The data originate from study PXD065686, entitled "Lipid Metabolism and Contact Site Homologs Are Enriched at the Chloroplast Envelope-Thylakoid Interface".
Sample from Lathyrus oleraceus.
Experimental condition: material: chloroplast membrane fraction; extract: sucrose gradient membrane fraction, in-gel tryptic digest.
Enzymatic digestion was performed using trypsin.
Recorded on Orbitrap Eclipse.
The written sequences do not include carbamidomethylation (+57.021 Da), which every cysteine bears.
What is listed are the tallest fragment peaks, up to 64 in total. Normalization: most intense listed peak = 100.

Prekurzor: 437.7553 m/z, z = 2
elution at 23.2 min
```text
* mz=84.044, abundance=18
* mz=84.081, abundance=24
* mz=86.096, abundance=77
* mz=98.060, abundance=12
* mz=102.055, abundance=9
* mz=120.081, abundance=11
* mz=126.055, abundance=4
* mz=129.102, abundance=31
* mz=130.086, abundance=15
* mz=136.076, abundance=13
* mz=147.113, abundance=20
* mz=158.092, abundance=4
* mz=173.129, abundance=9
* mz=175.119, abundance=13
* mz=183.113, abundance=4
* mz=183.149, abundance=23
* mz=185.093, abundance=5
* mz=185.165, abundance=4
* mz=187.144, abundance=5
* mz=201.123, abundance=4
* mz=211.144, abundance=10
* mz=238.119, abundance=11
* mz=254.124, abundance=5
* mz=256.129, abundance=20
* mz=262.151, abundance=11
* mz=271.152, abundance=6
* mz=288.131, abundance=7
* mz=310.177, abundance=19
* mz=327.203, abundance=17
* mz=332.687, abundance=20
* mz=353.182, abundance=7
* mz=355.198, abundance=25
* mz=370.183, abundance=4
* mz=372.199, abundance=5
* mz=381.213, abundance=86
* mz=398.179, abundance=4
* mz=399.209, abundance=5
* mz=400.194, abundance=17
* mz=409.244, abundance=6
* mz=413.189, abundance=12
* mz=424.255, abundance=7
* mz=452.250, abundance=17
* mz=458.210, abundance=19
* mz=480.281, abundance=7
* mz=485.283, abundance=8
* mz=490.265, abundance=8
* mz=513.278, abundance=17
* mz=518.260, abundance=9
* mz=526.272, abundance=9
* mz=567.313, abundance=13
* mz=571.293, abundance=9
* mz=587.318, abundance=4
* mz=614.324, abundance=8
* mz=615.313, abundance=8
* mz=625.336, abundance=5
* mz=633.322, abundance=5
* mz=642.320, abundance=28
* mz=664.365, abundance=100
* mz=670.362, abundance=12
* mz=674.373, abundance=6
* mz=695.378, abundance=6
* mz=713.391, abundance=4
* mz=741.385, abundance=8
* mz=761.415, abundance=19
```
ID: IPPSAVYK 99%
PTMs: none | Calculated mass: 873.4960 Da | Matched intensity: 62% | Bond coverage: 7 of 7 | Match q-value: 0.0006 | Protein match: Phosphoglycerate mutase family protein (KIW84_041825, A0A9D4X9C5) | Protein positions: 293-300 | Taxon: Pisum sativum | Measured neutral mass: 873.496 Da | Residues the ladder does not order: none
Annotation: 664.365 = y6, 381.213 = y7++, 86.096 = immonium L/I, 129.102 = y1-H2O, 355.198 = internal PSAV, 84.081 = immonium K-NH3, 183.149 = a2, 332.687 = y6++, 256.129 = internal PSA, 147.113 = y1, 310.177 = y2, 761.415 = y7, 452.250 = internal PPSAV, 130.086 = y1-NH3, 136.076 = immonium Y, 567.313 = y5, 238.119 = internal PSA-H2O, 211.144 = b2, 518.260 = internal PSAVY, 615.313 = internal PPSAVY, 353.182 = internal PPSA, 480.281 = y4, 409.244 = y3, 185.093 = internal PS